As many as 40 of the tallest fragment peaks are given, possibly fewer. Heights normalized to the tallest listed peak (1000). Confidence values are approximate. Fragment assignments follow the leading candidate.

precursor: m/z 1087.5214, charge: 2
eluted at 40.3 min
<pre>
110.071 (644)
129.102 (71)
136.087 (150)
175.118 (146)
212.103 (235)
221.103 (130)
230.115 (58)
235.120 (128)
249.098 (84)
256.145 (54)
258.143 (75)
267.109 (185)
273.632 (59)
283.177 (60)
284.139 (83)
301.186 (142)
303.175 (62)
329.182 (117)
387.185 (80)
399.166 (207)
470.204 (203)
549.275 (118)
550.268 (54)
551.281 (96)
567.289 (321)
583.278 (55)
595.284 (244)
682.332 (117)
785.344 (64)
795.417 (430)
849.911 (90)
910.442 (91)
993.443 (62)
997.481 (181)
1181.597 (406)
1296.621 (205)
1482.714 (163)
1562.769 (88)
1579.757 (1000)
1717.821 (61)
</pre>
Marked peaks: 175.118 = y1 +R | 303.175 = y2 +Q | 682.332 = y5 +MFT | 795.417 = y6 +L | 910.442 = y7 +D | 997.481 = y8 +S | 1181.597 = y10 +AI | 1296.621 = y11 +D | 1482.714 = y12 +W | 1579.757 = y13 +P | 230.115 = b3 +ATG | 329.182 = b4 +V | 595.284 = b6 +EH | 993.443 = b9 +PWD | 849.911 = y14-H2O 2+ | 212.103 = b3-H2O | 301.186 = a4 | 567.289 = a6 | 235.120 = HP internal | 249.098 = EH-H2O internal | 256.145 = PW-CO internal | 258.143 = TGV internal | 267.109 = EH internal | 284.139 = PW internal | 387.185 = TGVE internal | 399.166 = PWD internal | 470.204 = PWDA internal | 110.071 = Imm-H
Interpretation: ATGVEHPWDAISDLMFTQR (secure, 99%)
Modified residues: none | Chemical formula: C96H144N26O30S | Precursor error: +0.9 ppm | Cleavages seen: 12 of 18 | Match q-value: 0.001

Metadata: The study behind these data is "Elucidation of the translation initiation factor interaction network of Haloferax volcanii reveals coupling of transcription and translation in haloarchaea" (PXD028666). The sample was sourced from Haloferax volcanii. Nickel-chelating Sepharose affinity eluates dialyzed, trypsin digested, C18 desalted; nanoLC on 50 cm C18 column, Orbitrap Velos Pro, data-dependent CID or HCD MS/MS; Proteome Discoverer SEQUEST search. Digestion of the proteins employed trypsin. Acquisition details: instrument LTQ Orbitrap Velos, fragmentation HCD.